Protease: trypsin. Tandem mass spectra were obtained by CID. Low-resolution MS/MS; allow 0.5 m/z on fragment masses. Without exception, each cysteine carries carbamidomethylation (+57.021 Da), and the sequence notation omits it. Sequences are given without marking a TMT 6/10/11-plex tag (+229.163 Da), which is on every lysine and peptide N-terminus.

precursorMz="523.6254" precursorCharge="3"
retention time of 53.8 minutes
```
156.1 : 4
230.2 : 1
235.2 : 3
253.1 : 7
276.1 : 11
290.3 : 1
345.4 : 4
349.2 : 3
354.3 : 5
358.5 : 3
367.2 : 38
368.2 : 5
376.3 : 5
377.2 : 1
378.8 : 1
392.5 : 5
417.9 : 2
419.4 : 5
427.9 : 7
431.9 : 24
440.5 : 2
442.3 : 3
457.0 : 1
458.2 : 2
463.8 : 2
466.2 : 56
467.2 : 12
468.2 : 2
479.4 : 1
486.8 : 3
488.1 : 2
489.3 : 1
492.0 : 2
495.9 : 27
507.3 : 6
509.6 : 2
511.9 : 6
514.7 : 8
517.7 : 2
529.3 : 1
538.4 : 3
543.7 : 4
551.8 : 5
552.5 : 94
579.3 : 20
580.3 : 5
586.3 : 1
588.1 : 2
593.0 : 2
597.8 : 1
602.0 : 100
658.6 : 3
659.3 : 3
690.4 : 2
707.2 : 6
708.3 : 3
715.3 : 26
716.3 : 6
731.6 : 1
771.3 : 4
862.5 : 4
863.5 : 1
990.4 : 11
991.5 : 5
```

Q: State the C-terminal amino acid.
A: Histidine [H].

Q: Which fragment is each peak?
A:
| m/z | ion |
|---|---|
| 602.0 | b9++ |
| 552.5 | b8++ |
| 466.2 | y4 |
| 367.2 | y3 |
| 495.9 | b7++ |
| 715.3 | b5 |
| 431.9 | b6++ |
| 579.3 | y5 |
| 467.2 | y4 isotope |
| 990.4 | b7 |
| 427.9 | y7++ |
| 253.1 | y2 |
| 716.3 | b5 isotope |
| 354.3 | y6++ |
| 991.5 | b7 isotope |
| 580.3 | y5 isotope |
| 368.2 | y3 isotope |
| 862.5 | b6 |
| 156.1 | y1 |
| 442.3 | b2 |
| 486.8 | b7-H2O++ |
| 863.5 | b6 isotope |

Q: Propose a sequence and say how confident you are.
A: VLSGEFQIVNPH - firm, 99%

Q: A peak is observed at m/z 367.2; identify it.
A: m/z 367.2, ion y3, the last 3 residues (NPH), charge 1+.

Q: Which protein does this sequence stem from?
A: Ribonucleoside-diphosphate reductase large subunit (RRM1, P23921), residues 629 to 640.

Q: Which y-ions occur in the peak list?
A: y1, y2, y3, y4, y5, y6 and y7.

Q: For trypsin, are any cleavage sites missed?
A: Missed sites: 0.